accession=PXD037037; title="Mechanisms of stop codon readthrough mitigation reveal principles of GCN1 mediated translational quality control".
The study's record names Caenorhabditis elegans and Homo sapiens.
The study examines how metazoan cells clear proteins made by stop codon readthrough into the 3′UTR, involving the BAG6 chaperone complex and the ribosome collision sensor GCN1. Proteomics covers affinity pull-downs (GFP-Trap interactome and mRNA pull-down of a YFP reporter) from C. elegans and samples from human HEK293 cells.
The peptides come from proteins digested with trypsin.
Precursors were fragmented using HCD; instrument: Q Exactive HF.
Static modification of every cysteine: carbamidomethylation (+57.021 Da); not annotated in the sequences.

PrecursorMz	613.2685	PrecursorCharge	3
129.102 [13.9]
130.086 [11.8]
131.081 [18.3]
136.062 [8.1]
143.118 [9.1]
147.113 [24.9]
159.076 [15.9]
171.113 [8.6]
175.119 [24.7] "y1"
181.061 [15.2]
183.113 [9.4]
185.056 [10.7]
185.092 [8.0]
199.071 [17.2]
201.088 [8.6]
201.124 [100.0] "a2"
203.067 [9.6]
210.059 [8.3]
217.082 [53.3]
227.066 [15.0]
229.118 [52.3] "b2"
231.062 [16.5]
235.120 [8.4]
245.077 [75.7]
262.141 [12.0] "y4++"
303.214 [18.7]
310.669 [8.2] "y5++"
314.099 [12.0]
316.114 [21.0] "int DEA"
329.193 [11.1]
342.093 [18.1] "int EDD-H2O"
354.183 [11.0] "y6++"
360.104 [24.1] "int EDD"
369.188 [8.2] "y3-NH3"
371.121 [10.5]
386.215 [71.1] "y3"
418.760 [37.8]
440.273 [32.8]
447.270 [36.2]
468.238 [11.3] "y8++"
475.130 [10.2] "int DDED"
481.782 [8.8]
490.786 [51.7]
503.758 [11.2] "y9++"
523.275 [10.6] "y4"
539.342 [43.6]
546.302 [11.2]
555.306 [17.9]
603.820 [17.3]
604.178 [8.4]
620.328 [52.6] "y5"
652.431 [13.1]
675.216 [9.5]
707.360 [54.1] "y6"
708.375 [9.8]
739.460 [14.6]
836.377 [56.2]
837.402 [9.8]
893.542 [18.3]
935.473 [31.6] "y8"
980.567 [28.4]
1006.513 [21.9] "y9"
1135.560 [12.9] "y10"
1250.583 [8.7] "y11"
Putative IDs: {"VEDDEDEAVESPHPNR": "99%"}
Formula: C74H112N22O33 | Calculated mass: 1836.7762 Da | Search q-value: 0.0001 | Protein match: MFS domain-containing protein (mct-4, H2L0E6) | Observed mass: 1836.784 Da